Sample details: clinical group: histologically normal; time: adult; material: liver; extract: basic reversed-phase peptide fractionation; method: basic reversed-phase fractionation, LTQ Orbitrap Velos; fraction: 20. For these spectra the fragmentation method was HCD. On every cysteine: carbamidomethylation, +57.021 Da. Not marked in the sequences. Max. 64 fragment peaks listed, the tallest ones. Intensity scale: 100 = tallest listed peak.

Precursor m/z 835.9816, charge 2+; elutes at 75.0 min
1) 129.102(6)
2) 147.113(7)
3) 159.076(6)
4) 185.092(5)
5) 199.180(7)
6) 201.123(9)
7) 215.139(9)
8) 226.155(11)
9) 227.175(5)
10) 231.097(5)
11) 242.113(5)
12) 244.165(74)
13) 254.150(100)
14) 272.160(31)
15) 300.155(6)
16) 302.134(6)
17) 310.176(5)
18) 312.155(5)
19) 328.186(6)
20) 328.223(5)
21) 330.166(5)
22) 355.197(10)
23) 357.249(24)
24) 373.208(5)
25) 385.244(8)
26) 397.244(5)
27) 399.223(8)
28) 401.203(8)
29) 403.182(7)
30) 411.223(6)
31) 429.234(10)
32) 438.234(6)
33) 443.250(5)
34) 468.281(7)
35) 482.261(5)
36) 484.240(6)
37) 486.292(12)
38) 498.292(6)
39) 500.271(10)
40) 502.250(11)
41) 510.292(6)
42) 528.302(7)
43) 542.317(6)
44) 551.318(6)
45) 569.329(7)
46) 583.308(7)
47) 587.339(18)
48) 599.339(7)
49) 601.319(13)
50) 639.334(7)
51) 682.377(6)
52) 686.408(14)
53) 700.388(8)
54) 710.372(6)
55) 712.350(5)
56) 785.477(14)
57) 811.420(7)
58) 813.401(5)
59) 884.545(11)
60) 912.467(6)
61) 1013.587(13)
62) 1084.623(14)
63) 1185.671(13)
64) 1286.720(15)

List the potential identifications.
ASLLTTAEVVVTEIPK (prob. 0.99)

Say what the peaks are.
129.102: y1-H2O
147.113: y1
159.076: b2
199.180: int LL-CO
201.123: int SL
215.139: int LT
226.155: y2-H2O
227.175: int LL
231.097: int TE
244.165: y2
254.150: b3-H2O
272.160: b3
300.155: int AEV
302.134: int TAE
310.176: int EVV-H2O
312.155: int VTE-H2O
328.186: int EVV
328.223: int LLT
330.166: int VTE
357.249: y3
385.244: b4
399.223: int AEVV
401.203: int TAEV
403.182: int TTAE
429.234: int VVTE
443.250: int VTEI
468.281: b5-H2O
486.292: b5
498.292: y9-H2O++
569.329: b6-H2O
587.339: b6
686.408: y6
785.477: y7
884.545: y8
1013.587: y9
1084.623: b11
1185.671: b12
1286.720: y12

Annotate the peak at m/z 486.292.
The peak at m/z 486.292 is b5: the first 5 residues (ASLLT), charge 1+.